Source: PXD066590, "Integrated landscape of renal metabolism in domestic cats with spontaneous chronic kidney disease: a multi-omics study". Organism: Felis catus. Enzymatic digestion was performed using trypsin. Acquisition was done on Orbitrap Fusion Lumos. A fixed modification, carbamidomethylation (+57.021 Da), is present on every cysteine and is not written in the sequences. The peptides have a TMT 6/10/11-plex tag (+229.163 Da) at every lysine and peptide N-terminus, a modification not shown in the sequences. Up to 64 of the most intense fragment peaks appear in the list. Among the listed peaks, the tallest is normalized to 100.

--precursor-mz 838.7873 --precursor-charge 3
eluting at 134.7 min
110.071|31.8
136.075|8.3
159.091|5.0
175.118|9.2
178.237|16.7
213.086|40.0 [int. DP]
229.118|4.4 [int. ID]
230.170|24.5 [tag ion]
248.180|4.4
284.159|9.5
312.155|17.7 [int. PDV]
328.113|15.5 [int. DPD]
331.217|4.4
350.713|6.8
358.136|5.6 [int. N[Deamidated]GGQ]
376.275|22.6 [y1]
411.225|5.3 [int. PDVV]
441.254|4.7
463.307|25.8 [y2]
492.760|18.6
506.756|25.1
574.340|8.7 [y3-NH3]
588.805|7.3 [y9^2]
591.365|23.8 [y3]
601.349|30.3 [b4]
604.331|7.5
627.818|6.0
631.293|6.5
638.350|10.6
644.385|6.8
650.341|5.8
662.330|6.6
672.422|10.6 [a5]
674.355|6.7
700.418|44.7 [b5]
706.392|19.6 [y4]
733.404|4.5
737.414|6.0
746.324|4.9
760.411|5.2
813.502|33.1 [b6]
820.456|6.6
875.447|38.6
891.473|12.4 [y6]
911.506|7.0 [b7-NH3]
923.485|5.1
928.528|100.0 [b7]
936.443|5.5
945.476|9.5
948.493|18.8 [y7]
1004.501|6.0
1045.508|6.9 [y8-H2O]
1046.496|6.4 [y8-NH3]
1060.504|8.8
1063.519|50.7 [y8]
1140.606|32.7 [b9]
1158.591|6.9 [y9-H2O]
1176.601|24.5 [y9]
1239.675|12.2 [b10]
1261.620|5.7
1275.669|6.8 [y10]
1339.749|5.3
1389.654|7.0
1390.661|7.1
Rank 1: SLGNVIDPDVVIN[Deamidated]GGQDQSK, 99%
Elemental formula: C102[13C]8H182N26[15N]2O38
Theoretical neutral mass: 2513.3379 Da
Mass error: +0.9 ppm
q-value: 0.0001
From protein: isoleucine--tRNA ligase (IARS2, A0ABI7W322)
Protein positions: 695-714
Measured neutral mass: 2513.340 Da